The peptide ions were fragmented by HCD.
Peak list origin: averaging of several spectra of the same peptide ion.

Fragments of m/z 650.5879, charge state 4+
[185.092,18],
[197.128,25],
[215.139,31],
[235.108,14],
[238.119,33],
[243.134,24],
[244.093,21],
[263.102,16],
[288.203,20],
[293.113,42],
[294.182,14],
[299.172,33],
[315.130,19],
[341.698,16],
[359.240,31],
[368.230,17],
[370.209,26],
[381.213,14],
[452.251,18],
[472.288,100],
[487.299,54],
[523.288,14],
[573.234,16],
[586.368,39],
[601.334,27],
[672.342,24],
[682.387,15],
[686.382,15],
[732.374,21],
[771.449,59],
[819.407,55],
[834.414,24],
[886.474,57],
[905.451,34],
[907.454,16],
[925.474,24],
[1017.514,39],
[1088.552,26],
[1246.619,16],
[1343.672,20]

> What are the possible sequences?
- QAVVAAAAGADFIAPSAAMDGQVQAIR (confidence 99%)

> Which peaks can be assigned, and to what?
288.203: y2, 359.240: y3, 487.299: y4, 586.368: y5, 771.449: y7, 886.474: y8, 1017.514: y9, 1088.552: y10, 1246.619: y12, 1343.672: y13, 672.342: y13++, 299.172: b3, 682.387: b8, 925.474: b11, 381.213: b4-NH3, 452.251: b5-NH3, 523.288: b6-NH3, 185.092: internal-PS, 235.108: internal-DF-CO, 244.093: internal-GAD, 263.102: internal-DF, 315.130: internal-AGAD, 573.234: internal-PSAAMD